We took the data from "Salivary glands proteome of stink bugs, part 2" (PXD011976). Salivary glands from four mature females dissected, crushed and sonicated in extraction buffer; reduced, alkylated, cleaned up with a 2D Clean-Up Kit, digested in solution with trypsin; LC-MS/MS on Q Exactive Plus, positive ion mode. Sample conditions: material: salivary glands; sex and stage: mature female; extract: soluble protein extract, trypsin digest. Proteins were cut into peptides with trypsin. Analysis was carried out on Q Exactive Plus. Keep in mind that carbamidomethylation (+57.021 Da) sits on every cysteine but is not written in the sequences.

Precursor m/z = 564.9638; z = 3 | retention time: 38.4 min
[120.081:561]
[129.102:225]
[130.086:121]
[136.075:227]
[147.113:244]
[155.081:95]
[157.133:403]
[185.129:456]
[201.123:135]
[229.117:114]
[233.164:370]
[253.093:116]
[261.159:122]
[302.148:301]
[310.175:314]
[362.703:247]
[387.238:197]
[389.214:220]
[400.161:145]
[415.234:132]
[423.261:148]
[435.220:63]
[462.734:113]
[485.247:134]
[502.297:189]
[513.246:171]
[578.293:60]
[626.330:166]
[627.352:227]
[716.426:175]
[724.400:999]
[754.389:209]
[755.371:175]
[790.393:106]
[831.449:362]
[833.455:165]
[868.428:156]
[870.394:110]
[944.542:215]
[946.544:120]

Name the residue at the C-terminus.
K, that is, lysine.

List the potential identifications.
LFDHLQNTPGFIYK
Confidence in the match: 0.99

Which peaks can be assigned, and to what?
724.400 y6, 120.081 imm(F), 233.164 a2, 310.175 y2, 302.148 PGF internal, 362.703 y6++, 147.113 y1, 627.352 y5, 136.075 imm(Y), 129.102 y1-H2O, 754.389 b6, 513.246 b4, 626.330 b5, 868.428 b7, 423.261 y3, 400.161 FDH internal, 485.247 b8++, 415.234 PGFI internal, 261.159 b2, 130.086 y1-NH3, 253.093 DH internal, 790.393 y13++, 155.081 PG internal, 578.293 PGFIY internal

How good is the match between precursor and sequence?
Computed m/z 564.9630, giving +1.4 ppm error.